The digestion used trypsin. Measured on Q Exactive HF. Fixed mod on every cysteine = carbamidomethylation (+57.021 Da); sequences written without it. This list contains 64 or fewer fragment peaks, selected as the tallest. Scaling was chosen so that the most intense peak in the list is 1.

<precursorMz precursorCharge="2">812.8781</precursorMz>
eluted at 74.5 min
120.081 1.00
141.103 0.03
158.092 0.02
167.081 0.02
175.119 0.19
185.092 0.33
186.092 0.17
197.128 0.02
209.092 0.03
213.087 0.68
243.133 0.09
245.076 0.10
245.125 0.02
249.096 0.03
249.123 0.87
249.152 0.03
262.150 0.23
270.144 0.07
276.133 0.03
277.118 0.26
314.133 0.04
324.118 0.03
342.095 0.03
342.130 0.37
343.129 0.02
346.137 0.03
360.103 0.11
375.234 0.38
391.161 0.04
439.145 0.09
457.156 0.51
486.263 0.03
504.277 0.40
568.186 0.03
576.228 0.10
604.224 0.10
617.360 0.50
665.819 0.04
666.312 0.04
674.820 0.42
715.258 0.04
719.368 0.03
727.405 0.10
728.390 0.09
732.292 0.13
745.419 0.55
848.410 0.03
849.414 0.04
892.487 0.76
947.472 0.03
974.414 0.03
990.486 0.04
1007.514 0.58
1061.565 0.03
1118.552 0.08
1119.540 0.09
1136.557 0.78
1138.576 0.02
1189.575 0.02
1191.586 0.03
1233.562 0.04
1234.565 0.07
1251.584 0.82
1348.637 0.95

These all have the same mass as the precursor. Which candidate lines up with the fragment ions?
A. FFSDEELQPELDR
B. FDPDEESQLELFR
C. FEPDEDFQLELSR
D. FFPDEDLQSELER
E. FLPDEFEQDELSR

FEPDEDFQLELSR, labeled C. For the b and y ions, the match counts are 2 for A, 3 for B, 13 for C, 4 for D and 4 for E.

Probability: 99%
Explained peaks: 175.12 is y1 +R, 262.15 is y2 +S, 375.23 is y3 +L, 504.28 is y4 +E, 617.36 is y5 +L, 745.42 is y6 +Q, 892.49 is y7 +F, 1007.51 is y8 +D, 1136.56 is y9 +E, 1251.58 is y10 +D, 1348.64 is y11 +P, 674.82 is y11++, 277.12 is b2 +FE, 158.09 is y1-NH3, 245.13 is y2-NH3, 486.26 is y4-H2O, 727.41 is y6-H2O, 728.39 is y6-NH3, 990.49 is y8-NH3, 1118.55 is y9-H2O, 1119.54 is y9-NH3, 1233.56 is y10-H2O, 1234.57 is y10-NH3, 665.82 is y11-H2O++, 666.31 is y11-NH3++, 715.26 is b6-H2O, 249.12 is a2, 185.09 is int. PD-CO, 213.09 is int. PD, 243.13 is int. LE, 245.08 is int. DE, 276.13 is int. FQ, 324.12 is int. EPD-H2O, 342.10 is int. DED-H2O, 342.13 is int. EPD, 360.10 is int. DED, 391.16 is int. DFQ, 457.16 is int. PDED, 604.22 is int. PDEDF, 120.08 is imm. F